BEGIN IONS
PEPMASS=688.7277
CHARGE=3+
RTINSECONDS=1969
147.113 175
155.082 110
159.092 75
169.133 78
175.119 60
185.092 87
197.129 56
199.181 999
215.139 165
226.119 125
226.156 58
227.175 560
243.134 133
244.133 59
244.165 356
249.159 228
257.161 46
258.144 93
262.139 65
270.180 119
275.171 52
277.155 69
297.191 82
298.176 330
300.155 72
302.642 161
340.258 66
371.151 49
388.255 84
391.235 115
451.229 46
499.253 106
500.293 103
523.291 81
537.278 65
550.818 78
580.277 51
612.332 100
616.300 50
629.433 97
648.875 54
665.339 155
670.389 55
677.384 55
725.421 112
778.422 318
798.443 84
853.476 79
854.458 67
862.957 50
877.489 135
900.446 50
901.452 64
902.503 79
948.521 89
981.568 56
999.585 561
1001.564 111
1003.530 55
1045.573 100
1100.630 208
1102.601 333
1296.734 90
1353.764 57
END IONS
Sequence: LILEGANGPVTPSADKILQK, probability 0.99
Bond coverage: 11 of 19
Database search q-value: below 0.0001
Source protein: Glutamate dehydrogenase (A0A068Y8H1)
Residues: 367-386
Organism: Echinococcus multilocularis
Measured neutral mass: 2063.161 Da
Order taken from the database: G5-N7, P9-V10, P12-D15, K16-I17
Labelled peaks:
147.113  y1+
275.171  y2+
388.255  y3+
629.433  y5+
999.585  y9+
500.293  y9++
1100.630  y10+
550.818  y10++
1296.734  y12+
648.875  y12++
1353.764  y13+
677.384  y13++
798.443  y16++
862.957  y17++
227.175  b2+
340.258  b3+
257.161  y2-H2O+
258.144  y2-NH3+
981.568  y9-H2O+
854.458  y17-NH3++
199.181  a2+
155.082  int GP
169.133  int PV-CO
185.092  int PS
197.129  int PV
215.139  int LE-CO
243.134  int LE
298.176  int PVT
300.155  int LEG
499.253  int PSADK
612.332  int PSADKI

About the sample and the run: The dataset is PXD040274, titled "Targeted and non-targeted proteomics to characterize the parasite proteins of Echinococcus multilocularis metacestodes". organism=Echinococcus multilocularis. Conditions of this sample: material: metacestode vesicle tissue; method: nanoLC C18, Q Exactive, data-dependent label-free. Proteins were proteolysed with trypsin. MS/MS fragmentation: HCD.